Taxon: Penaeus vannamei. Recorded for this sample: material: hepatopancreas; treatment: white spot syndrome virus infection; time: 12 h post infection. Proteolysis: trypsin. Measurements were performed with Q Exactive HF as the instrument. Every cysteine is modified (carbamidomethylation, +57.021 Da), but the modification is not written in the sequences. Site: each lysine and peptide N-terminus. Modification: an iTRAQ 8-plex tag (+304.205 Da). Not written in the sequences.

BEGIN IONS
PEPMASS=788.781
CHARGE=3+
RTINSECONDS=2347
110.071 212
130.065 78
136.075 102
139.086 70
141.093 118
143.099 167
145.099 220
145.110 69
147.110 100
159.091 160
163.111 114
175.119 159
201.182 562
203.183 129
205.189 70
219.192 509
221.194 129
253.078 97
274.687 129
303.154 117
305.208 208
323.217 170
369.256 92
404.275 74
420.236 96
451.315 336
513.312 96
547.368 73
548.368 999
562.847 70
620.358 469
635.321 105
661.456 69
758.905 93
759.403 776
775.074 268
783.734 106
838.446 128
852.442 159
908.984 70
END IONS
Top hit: KSNSVDYDWLPK
Probability correct: 0.99
Formula: C87[13C]21H170N25[15N]3O30 | Bond coverage: 8 of 11 | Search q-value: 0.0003 | Residues the ladder does not order: S2-S4, Y7-D8
Interpreted peaks: 136.075 is immonium Y, 159.091 is immonium W, 274.687 is y2++, 369.256 is b1++, 451.315 is y1, 513.312 is b4++, 548.368 is y2, 562.847 is b5++, 620.358 is b6++, 661.456 is y3, 759.403 is b8++, 852.442 is b9++, 908.984 is b10++